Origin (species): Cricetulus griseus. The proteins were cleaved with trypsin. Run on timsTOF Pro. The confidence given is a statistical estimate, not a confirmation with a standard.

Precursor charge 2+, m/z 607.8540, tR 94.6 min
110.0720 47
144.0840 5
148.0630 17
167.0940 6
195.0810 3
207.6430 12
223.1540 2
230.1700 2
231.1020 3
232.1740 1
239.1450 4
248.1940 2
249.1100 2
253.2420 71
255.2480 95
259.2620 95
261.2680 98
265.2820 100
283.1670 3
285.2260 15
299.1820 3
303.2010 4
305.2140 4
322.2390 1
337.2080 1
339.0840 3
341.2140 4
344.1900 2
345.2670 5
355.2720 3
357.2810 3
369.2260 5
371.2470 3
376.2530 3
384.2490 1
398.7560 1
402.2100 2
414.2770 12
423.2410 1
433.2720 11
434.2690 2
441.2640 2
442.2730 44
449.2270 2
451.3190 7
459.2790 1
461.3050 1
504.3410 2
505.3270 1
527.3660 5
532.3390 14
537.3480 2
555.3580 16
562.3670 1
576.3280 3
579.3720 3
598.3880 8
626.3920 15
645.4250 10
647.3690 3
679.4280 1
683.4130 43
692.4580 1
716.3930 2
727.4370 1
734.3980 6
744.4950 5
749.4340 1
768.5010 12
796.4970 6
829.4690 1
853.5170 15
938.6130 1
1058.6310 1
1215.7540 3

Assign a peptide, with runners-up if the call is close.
{"(tmtpro)-HLAGLGLTE": 0.99}

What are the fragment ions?
imm(H) = 110.0720, y_1 = 148.0630, y_2-H2O = 231.1020, y_2 = 249.1100, cleaved tag = 305.2140, b_5^2 = 398.7560, a_1 = 414.2770, b_1 = 442.2730, a_2 = 527.3660, b_2-H2O = 537.3480, b_2 = 555.3580, a_3 = 598.3880, b_3 = 626.3920, b_4 = 683.4130, a_5 = 768.5010, b_5 = 796.4970, b_6 = 853.5170